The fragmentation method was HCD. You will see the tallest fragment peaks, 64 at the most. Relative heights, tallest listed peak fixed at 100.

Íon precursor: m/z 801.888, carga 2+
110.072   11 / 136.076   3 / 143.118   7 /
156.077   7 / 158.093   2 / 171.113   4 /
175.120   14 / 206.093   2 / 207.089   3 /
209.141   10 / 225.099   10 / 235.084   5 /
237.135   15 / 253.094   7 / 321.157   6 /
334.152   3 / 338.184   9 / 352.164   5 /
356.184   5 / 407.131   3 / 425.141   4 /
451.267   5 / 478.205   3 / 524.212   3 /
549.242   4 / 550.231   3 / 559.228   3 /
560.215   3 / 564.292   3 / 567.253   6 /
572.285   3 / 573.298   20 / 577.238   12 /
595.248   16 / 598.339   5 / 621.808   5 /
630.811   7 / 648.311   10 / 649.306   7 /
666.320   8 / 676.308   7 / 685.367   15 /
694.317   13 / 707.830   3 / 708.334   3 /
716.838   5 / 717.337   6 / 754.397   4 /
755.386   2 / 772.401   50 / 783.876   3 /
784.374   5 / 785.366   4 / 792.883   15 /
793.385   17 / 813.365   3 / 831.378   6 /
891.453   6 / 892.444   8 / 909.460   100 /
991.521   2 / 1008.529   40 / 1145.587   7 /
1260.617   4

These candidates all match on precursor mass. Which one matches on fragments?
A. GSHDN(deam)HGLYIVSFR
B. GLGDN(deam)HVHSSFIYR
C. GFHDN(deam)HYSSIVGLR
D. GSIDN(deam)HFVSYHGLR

B.

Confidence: 99%
Peak identities: 175.120 (y1), 338.184 (y2), 451.267 (y3), 598.339 (y4), 685.367 (y5), 772.401 (y6), 909.460 (y7), 1008.529 (y8), 1145.587 (y9), 573.298 (y9 2+), 1260.617 (y10), 630.811 (y10 2+), 716.838 (y12 2+), 171.113 (b2), 595.248 (b6), 694.317 (b7), 831.378 (b8), 158.093 (y1-NH3), 321.157 (y2-NH3), 754.397 (y6-H2O), 891.453 (y7-H2O), 564.292 (y9-H2O 2+), 621.808 (y10-H2O 2+), 707.830 (y12-H2O 2+), 577.238 (b6-H2O), 676.308 (b7-H2O), 813.365 (b8-H2O), 143.118 (a2), 567.253 (a6), 666.320 (a7), 792.883 (prec-H2O 2+), 207.089 (int. HS-H2O), 209.141 (int. HV-CO), 225.099 (int. HS), 237.135 (int. HV), 253.094 (int. N(deam)H), 352.164 (int. N(deam)HV), 425.141 (int. GDN(deam)H), 110.072 (imm(H)), 136.076 (imm(Y)), 708.334 (y12-H2O 2+ isotope), 717.337 (y12 2+ isotope), 793.385 (prec-H2O 2+ isotope)